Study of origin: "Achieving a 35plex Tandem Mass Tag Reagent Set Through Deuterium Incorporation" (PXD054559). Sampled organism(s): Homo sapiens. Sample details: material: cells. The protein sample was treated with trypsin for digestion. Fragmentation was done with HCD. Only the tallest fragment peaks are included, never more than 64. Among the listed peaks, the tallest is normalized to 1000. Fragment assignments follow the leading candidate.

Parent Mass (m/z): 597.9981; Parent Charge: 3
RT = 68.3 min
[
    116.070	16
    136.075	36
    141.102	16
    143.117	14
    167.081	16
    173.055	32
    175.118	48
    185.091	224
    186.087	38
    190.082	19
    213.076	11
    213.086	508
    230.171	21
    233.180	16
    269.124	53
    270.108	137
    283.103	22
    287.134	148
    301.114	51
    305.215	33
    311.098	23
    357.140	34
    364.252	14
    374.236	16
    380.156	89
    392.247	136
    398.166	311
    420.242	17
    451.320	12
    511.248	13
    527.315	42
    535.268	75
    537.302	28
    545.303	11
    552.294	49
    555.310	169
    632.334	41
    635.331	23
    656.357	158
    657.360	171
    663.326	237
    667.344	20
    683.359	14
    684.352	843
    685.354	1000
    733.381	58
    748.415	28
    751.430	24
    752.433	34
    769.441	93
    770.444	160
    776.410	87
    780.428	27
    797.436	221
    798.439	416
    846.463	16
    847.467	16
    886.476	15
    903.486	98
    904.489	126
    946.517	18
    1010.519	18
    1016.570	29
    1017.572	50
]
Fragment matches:
y1 +R: 175.118
y4 +QLE: 545.303
y5 +S: 632.334
y6 +T: 733.381
y7 +L: 846.463
y8 +G: 903.486
y9 +L: 1016.570
b1 +(tmtpro)-D: 420.242
b2 +D: 535.268
b3 +Q: 663.326
b4 +I: 776.410
b6 +LG: 946.517
y2-NH3: 287.134
a1: 392.247
a3: 635.331
a4: 748.415
cleaved tag: 305.215
y7+i: 847.467
Leading candidate: (tmtpro)-DDQILGLTSQLER, near certain
Theoretical neutral mass: 1790.9699 Da
Precursor mass error: +1.4 ppm
Matched intensity: 17%
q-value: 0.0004
From protein: TBC1 domain family member 2B (TBC1D2B, Q9UPU7)
Protein's organism: Homo sapiens
Precursor neutral mass: 1790.972 Da